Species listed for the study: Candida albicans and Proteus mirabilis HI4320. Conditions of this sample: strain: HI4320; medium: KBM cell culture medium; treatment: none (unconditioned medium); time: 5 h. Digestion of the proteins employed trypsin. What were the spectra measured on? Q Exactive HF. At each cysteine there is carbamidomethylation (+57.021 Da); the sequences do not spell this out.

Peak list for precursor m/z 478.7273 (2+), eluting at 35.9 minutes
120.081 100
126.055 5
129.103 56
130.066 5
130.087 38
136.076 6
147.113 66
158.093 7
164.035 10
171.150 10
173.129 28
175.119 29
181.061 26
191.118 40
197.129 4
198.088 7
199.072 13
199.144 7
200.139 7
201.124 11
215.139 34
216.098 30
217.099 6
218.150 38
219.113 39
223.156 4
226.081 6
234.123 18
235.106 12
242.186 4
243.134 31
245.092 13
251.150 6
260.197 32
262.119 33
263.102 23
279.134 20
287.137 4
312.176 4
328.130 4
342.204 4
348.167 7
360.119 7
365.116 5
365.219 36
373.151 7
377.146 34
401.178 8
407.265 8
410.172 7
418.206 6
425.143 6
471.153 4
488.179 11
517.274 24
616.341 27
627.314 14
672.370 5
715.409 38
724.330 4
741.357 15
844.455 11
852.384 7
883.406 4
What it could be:
#1 SQNFDFAK	near certain
Calculated mass: 955.4399 Da
Intensity explained: 42%
Bonds covered: 5 of 7
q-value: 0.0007
Protein's organism: Proteus mirabilis
Neutral mass: 955.440 Da
Order not fixed by the main ion series: S1-Q2, F4-D5
Explained peaks: 120.081 = imm F, 129.103 = y1-H2O+, 130.087 = y1-NH3+, 147.113 = y1+, 198.088 = b2-H2O+, 199.072 = b2-NH3+, 200.139 = y2-H2O+, 201.124 = y2-NH3+, 216.098 = b2+, 218.150 = y2+, 365.219 = y3+, 377.146 = int NFD, 410.172 = int FDF, 627.314 = y5+, 724.330 = y6-NH3+, 741.357 = y6+, 852.384 = y7-NH3+
Probable co-eluting peptide: LEVVVNER [z=2] - 175.119 = y1+, 243.134 = b2+, 342.204 = b3+, 418.206 = y3+, 517.274 = y4+, 616.341 = y5+, 715.409 = y6+, 844.455 = y7+